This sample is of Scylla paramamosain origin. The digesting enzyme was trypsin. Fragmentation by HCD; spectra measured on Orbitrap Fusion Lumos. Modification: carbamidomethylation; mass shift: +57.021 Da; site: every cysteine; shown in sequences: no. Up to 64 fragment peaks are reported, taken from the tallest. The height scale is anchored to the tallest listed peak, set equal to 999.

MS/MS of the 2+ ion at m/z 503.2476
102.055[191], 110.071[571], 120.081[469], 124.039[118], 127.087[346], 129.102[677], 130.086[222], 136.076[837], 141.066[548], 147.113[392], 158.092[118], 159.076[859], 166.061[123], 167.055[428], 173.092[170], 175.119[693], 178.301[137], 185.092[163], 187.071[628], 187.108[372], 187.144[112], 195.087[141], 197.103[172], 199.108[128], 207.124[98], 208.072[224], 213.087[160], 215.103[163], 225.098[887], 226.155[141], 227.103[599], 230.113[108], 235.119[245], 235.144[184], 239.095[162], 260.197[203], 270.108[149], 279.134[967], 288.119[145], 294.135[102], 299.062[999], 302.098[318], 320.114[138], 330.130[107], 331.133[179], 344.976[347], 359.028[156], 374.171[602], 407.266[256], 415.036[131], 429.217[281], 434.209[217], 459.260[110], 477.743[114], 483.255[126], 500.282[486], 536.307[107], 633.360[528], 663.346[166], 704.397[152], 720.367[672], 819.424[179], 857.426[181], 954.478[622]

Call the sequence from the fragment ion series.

The precursor has m/z 503.2476 and charge 2+, which gives a neutral mass of 1004.481 Da.

y series, read from the C-terminus, starting from water plus a proton (19.018):
y1 147.113: +128.095 = K
y2 260.197: +113.084 = L/I
y3 407.266: +147.069 = F
y4 536.307: +129.041 = E
y5 633.360: +97.053 = P
y6 704.397: +71.037 = A
y7 819.424: +115.027 = D
Step from the last y ion to MH+: 186.06 = tentatively W, or A + D, or E + G, order unknown

With a proton (1.007) as the starting point, the b ladder from the N-terminus reads:
b 187.071: +186.064 = tentatively W, or A + D, or E + G, order unknown
b 302.098: +115.027 = D

Sequence with mass gaps: [186.064 Da]DAPEFLK. Leu and Ile weigh the same, so both are written L.

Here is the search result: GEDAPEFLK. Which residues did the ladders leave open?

Gap 186.064 -> GE (186.064)
Peptide mass: 1004.481 Da (calculated).

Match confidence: near certain
Identified fragments: 102.055 immonium E, 120.081 immonium F, 129.102 y1-H2O, 130.086 y1-NH3, 147.113 y1, 159.076 a2, 187.071 b2, 260.197 y2, 302.098 b3, 374.171 int. PEF, 407.266 y3, 536.307 y4, 633.360 y5, 704.397 y6, 819.424 y7